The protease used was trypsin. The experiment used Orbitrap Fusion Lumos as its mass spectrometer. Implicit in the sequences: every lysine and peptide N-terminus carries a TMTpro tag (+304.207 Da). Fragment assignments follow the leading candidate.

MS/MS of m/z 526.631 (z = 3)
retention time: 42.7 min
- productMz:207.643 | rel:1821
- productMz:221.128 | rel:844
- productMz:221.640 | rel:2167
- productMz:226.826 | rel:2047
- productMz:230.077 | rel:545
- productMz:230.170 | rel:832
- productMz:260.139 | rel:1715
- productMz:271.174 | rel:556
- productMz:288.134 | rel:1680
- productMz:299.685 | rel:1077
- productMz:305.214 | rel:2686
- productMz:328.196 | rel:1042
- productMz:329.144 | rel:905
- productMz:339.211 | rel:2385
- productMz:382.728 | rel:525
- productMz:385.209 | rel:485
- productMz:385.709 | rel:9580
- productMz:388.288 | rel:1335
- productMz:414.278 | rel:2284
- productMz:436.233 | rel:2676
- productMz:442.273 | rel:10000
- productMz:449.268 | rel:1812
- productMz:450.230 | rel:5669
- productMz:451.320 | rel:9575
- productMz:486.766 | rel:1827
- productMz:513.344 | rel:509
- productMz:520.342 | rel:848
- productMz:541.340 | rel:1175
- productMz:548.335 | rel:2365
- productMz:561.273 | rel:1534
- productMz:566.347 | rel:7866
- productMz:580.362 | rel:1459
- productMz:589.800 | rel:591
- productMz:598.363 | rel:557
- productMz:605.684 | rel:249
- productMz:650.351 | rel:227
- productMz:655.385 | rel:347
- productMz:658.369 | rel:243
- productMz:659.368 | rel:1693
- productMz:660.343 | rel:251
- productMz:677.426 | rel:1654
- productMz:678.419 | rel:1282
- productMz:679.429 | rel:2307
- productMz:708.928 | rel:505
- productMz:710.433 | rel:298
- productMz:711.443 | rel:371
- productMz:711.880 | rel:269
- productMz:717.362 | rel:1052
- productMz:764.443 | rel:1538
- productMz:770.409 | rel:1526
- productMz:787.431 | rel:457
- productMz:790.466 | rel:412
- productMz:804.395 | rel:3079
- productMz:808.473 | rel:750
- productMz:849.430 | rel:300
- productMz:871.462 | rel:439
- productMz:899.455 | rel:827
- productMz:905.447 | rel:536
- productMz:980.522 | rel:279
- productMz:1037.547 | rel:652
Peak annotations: {"451.320": "y1 +K", "566.347": "y2 +D", "679.429": "y3 +L", "808.473": "y4 +E", "980.522": "y6 +GD", "1037.547": "y7 +G", "442.273": "b1 +H", "221.640": "b1(2+)", "541.340": "b2 +V", "271.174": "b2(2+)", "598.363": "b3 +G", "299.685": "b3(2+)", "655.385": "b4 +G", "328.196": "b4(2+)", "770.409": "b5 +D", "385.709": "b5(2+)", "899.455": "b6 +E", "450.230": "b6(2+)", "548.335": "y2-18", "790.466": "y4-18", "414.278": "a1", "513.344": "a2", "871.462": "a6", "230.077": "int GGD", "329.144": "int VGGD", "305.214": "intact tag"}
Peptide candidates:
- HVGGDELDK (secure)
PTMs: only the fixed ones; Chemical formula: C56[13C]14H114N14[15N]4O22; Share of listed intensity explained: 63%; Bonds covered: 8 of 8; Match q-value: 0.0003; Residues the ladder does not order: none